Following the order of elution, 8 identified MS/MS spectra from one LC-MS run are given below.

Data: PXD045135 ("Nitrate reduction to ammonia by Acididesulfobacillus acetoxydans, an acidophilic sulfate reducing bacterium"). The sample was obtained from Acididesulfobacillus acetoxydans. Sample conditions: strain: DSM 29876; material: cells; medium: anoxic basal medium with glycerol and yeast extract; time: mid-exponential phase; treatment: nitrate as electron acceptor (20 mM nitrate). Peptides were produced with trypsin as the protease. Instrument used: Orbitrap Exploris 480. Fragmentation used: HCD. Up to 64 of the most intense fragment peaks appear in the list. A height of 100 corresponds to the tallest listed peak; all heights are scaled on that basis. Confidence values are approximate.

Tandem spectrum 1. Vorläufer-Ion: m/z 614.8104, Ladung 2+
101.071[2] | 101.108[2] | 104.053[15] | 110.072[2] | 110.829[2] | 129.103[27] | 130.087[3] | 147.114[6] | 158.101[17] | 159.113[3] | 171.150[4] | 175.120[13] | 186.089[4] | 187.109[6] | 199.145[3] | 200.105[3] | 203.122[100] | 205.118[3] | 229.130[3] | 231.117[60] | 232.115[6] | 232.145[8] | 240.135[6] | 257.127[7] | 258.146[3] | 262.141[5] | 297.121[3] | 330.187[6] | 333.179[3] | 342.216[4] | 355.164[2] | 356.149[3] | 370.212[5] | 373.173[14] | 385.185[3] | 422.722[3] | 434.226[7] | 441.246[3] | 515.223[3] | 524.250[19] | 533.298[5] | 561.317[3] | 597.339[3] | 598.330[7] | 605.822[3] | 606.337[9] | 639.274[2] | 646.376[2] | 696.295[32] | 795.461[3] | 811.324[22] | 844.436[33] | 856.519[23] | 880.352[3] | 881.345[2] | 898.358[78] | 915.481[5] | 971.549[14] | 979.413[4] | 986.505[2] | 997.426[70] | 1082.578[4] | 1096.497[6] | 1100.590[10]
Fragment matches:
- 175.120: y1
- 561.317: y5
- 844.436: y8
- 422.722: y8++
- 915.481: y9
- 186.089: b3
- 385.185: b5
- 297.121: b4-NH3
- 101.071: imm. Q
Best candidate: GGAQAPGEAPAFR
Confidence in the match: 90%
Further peaks fit a co-eluting peptide: KEDPLLVTADK/2 at m/z 614.84, with y1 147.114, b2 258.146, y2 262.141, y3 333.179, b3 373.173, y4 434.226, y5 533.298, b7 795.461, y8 856.519, y9 971.549, b10 1082.578, y10 1100.590

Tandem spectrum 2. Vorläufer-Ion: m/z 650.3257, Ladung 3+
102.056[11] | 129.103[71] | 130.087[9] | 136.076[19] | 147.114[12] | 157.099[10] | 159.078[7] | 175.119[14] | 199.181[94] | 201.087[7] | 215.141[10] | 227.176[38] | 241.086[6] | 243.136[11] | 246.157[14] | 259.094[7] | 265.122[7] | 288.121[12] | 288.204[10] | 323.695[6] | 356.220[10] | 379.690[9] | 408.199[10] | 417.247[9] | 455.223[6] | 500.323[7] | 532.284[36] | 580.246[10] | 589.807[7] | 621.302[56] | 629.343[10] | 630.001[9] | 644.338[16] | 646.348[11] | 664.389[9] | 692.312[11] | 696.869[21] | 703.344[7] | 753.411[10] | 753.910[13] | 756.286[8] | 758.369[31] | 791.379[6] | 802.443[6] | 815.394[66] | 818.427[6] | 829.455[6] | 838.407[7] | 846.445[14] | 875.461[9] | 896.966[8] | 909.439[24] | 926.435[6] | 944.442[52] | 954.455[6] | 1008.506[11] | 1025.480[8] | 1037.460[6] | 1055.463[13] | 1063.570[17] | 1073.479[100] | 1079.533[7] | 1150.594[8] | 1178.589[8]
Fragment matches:
- 175.119: y1
- 692.312: y6
- 791.379: y7
- 954.455: y8
- 1025.480: y9
- 664.389: b5
- 629.343: b10++
- 323.695: b5-H2O++
- 644.338: parent-H2O+++
- 102.056: imm. E
- 136.076: imm. Y
Best candidate: RLEKHPYAYVGEMAER
Confidence in the match: 90%
Further peaks fit a co-eluting peptide: LIEEGPEDELR/2 at m/z 650.32, with b2 227.176, y2 288.204, b3 356.220, y3 417.247, y6 758.369, y7 815.394, y8 944.442, y9 1073.479

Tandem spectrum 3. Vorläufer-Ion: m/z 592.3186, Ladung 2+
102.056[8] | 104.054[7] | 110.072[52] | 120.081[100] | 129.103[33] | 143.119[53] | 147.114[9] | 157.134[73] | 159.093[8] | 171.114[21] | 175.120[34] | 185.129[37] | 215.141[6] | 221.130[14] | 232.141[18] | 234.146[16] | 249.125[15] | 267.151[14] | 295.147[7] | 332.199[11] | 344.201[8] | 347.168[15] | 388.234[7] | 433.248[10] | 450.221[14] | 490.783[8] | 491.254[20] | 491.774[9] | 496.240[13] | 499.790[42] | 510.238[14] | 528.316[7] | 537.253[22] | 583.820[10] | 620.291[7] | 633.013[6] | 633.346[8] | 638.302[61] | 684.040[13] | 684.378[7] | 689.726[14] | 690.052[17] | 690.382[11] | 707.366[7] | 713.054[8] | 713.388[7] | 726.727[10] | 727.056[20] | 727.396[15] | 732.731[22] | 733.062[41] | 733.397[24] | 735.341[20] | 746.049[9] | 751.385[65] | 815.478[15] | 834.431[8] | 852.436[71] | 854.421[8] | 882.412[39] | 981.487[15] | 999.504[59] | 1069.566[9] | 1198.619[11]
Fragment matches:
- 147.114: y1
- 234.146: y2
- 450.221: y4
- 537.253: y5
- 638.302: y6
- 751.385: y7
- 852.436: y8
- 999.504: y9
- 185.129: b2
- 332.199: b3
- 433.248: b4
- 129.103: y1-H2O
- 620.291: y6-H2O
- 834.431: y8-H2O
- 981.487: y9-H2O
- 491.254: y9-H2O++
- 528.316: b5-H2O
- 157.134: a2
- 215.141: int. TL
- 221.130: int. FT-CO
- 249.125: int. FT
- 102.056: imm. E
- 120.081: imm. F
Best candidate: ALFTLTSSESK
Confidence in the match: 99%

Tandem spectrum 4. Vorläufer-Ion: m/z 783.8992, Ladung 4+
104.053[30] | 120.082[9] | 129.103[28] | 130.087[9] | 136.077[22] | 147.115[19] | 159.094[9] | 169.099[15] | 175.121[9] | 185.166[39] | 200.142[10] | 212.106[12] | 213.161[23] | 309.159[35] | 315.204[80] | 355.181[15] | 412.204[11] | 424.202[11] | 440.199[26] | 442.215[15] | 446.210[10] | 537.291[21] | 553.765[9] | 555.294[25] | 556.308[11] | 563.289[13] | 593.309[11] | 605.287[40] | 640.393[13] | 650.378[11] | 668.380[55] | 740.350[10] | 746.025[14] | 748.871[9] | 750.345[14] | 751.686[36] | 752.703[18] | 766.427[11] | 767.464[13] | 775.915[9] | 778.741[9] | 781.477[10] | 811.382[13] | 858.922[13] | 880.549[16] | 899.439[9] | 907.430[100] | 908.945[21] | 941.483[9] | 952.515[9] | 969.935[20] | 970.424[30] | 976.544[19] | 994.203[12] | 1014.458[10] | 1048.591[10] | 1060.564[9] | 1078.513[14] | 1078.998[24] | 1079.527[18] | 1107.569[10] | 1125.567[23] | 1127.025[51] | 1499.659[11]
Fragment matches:
- 147.115: y1
- 315.204: y3
- 593.309: y5
- 941.483: y8
- 1125.567: y10
- 563.289: y10++
- 748.871: y13++
- 907.430: y16++
- 605.287: y16+++
- 1078.513: y19++
- 1127.025: y20++
- 751.686: y20+++
- 213.161: b2
- 767.464: b7
- 880.549: b8
- 129.103: y1-H2O
- 130.087: y1-NH3
- 200.142: y2-H2O
- 1107.569: y10-H2O
- 740.350: y13-NH3++
- 185.166: a2
- 169.099: int. PA
- 212.106: int. PN
- 309.159: int. PPN
- 355.181: int. PAW
- 440.199: int. PPNM
- 442.215: int. PAWS
- 446.210: int. PGYQ
- 555.294: int. PAWSI
- 668.380: int. PAWSIL
- 104.053: imm. M
- 136.077: imm. Y
- 159.094: imm. W
Best candidate: IVPAWSILPPNMPGYQENPSGYKYDPAK
Confidence in the match: 90%

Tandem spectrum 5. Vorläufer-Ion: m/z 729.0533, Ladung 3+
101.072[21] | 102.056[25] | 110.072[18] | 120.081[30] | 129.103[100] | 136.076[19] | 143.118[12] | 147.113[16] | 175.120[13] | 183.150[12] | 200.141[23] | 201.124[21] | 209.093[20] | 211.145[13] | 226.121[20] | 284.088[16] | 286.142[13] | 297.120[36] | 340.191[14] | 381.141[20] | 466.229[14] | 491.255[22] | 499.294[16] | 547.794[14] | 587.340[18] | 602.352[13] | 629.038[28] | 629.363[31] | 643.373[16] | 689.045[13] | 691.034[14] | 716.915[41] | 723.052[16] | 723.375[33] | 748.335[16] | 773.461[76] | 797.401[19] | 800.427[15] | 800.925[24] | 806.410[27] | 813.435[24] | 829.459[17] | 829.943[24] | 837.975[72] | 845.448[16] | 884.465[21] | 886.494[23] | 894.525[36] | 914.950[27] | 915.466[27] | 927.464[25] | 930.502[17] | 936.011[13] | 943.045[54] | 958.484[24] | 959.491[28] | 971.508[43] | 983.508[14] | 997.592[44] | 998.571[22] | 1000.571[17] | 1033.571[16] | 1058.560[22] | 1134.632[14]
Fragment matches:
- 147.113: y1
- 587.340: y5
- 813.435: y7
- 884.465: y8
- 1134.632: y10
- 829.943: y14++
- 886.494: y15++
- 936.011: y16++
- 129.103: y1-H2O
- 297.120: b3-H2O
- 102.056: a1
- 723.052: parent-H2O+++
- 723.375: parent-NH3+++
- 101.072: imm. Q
- 110.072: imm. H
- 120.081: imm. F
- 136.076: imm. Y
Best candidate: EGQVLFTYLHLAPEPELTK
Confidence in the match: 90%

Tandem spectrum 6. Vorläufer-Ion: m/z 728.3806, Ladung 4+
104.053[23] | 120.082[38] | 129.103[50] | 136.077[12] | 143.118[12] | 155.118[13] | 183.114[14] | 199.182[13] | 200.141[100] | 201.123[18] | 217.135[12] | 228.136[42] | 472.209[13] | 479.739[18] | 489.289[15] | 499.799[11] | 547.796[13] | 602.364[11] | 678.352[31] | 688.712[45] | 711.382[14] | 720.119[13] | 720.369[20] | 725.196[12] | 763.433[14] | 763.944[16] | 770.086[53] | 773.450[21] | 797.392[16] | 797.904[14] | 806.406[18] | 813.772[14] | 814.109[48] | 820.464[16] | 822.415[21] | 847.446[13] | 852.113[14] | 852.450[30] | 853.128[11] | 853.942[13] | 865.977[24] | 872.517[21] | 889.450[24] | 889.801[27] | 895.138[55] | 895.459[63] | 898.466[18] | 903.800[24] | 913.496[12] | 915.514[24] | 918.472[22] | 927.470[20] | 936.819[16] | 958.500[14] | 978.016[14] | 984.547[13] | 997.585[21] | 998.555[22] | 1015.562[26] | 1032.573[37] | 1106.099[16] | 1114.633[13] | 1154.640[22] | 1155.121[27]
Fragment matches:
- 773.450: y6
- 872.517: y7
- 865.977: y15++
- 915.514: y16++
- 1032.573: y18++
- 688.712: y18+++
- 1106.099: y19++
- 1154.640: y20++
- 770.086: y20+++
- 813.772: y21+++
- 852.113: y22+++
- 895.138: y23+++
- 228.136: b2
- 472.209: b4
- 200.141: a2
- 104.053: imm. M
- 120.082: imm. F
- 852.450: y22+++ M+1
Best candidate: NLEDMPFPHVMSAELAQKVEEKLVR
Confidence in the match: 90%

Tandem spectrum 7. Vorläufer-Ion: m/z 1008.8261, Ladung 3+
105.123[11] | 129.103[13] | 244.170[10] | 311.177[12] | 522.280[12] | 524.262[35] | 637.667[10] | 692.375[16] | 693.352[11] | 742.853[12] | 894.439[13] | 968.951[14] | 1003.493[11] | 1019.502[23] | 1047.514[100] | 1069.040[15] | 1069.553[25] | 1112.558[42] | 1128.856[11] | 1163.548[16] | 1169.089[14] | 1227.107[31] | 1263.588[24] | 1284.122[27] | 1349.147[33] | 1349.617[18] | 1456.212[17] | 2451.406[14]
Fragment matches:
- 311.177: y5++
- 692.375: y6
- 1047.514: y9
- 524.262: y9++
- 1263.588: y11
- 1019.502: y18++
- 1069.040: y19++
- 1112.558: y20++
- 1169.089: y21++
- 1284.122: y23++
- 742.853: b15-NH3++
Best candidate: IGGTEDDISVTARDALFTDPEEAAEFVR
Confidence in the match: 90%

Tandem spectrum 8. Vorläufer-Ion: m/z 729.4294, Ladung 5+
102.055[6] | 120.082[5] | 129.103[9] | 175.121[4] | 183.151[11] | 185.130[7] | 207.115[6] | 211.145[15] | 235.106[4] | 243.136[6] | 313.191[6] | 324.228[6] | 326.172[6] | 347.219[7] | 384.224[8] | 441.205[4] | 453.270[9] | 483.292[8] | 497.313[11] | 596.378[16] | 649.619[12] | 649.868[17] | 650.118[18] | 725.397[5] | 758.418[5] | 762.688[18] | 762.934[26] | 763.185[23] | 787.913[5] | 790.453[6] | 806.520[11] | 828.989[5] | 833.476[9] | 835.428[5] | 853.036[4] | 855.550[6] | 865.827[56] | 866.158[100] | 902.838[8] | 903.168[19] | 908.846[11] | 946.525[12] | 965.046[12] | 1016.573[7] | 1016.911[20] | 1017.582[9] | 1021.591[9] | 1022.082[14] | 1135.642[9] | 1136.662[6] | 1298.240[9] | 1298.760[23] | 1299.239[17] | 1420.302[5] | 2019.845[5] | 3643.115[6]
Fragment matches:
- 175.121: y1
- 965.046: y17++
- 1021.591: y18++
- 1135.642: y20++
- 790.453: y21+++
- 833.476: y22+++
- 1298.240: y23++
- 865.827: y23+++
- 908.846: y24+++
- 946.525: y25+++
- 1016.573: y27+++
- 185.130: b2
- 384.224: b5
- 497.313: b6
- 596.378: b7
- 806.520: b9
- 3643.115: parent
- 313.191: int. AAGL
- 326.172: int. PEV
- 102.055: imm. E
- 866.158: y23+++ M+1
- 1016.911: y27+++ M+1
Best candidate: IAAAGLVPIIEPEVDILSADKAESERLLKAEILR
Confidence in the match: 90%